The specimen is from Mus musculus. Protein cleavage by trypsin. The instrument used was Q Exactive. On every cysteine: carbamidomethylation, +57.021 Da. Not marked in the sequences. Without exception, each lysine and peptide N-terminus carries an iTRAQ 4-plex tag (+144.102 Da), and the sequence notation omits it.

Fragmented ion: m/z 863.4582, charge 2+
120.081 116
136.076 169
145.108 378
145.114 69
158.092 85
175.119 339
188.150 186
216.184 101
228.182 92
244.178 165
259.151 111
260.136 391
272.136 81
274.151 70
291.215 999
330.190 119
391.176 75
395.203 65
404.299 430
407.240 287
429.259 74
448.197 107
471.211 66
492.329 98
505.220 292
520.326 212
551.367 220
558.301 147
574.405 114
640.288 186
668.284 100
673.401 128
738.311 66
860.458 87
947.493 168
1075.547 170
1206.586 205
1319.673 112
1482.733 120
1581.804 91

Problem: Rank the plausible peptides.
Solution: VYLMQSSGQSIVNR (99%)

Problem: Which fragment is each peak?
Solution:
| m/z | ion |
|---|---|
| 136.076 | imm(Y) |
| 145.108 | cleaved tag |
| 158.092 | y1-17 |
| 175.119 | y1 |
| 216.184 | a1 |
| 244.178 | b1 |
| 272.136 | y2-17 |
| 407.240 | b2 |
| 492.329 | a3 |
| 520.326 | b3 |
| 860.458 | y8 |
| 947.493 | y9 |
| 1075.547 | y10 |
| 1206.586 | y11 |
| 1319.673 | y12 |
| 1482.733 | y13 |